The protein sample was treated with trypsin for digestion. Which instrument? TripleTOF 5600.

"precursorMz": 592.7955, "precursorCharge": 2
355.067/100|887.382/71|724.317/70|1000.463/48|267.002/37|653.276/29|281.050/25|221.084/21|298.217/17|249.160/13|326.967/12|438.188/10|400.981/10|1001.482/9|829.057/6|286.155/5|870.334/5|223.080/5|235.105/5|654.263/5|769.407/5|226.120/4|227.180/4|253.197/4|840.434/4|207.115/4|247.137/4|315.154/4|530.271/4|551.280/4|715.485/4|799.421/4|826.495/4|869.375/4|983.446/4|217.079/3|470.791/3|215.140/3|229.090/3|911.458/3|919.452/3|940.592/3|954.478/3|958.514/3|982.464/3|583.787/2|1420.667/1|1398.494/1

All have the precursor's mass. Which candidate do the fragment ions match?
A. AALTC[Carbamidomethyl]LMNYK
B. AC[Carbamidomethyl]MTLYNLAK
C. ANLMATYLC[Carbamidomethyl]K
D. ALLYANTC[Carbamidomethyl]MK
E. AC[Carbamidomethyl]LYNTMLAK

The answer is D, ALLYANTC[Carbamidomethyl]MK.

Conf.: almost certain
Fragment assignments: 298.217 [b3], 438.188 [y3], 583.787 [p-H2O^2+], 653.276 [y5], 724.317 [y6], 869.375 [y7-H2O], 887.382 [y7], 982.464 [y8-H2O], 983.446 [y8-NH3], 1000.463 [y8]